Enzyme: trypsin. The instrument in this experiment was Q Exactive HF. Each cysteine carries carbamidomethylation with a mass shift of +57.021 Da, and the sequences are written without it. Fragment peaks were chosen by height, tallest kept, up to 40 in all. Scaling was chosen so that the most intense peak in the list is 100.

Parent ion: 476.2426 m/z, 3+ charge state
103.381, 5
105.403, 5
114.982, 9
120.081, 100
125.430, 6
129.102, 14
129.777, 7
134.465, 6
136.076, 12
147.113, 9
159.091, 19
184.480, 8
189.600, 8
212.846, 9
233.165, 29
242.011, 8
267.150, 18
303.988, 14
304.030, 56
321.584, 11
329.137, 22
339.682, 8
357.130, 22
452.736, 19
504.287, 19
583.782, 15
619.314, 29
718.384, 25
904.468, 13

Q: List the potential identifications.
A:
1. LFFDWVDKNSR | 0.99

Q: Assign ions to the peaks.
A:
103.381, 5 ?
105.403, 5 ?
114.982, 9 ?
120.081, 100 imm(F)
125.430, 6 ?
129.102, 14 ?
129.777, 7 ?
134.465, 6 ?
136.076, 12 ?
147.113, 9 ?
159.091, 19 imm(W)
184.480, 8 ?
189.600, 8 ?
212.846, 9 ?
233.165, 29 a2
242.011, 8 ?
267.150, 18 ?
303.988, 14 ?
304.030, 56 ?
321.584, 11 ?
329.137, 22 ?
339.682, 8 ?
357.130, 22 ?
452.736, 19 y7^2
504.287, 19 y4
583.782, 15 y9^2
619.314, 29 y5
718.384, 25 y6
904.468, 13 y7

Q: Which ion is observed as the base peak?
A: The peak at m/z 120.081 belongs to imm(F), i.e. the immonium ion of phenylalanine.

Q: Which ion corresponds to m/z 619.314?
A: The ion at m/z 619.314 is y5, corresponding to the last 5 residues (DKNSR), charge 1+.

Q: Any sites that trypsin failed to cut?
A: Cleavage did not occur after K8; the total is 1.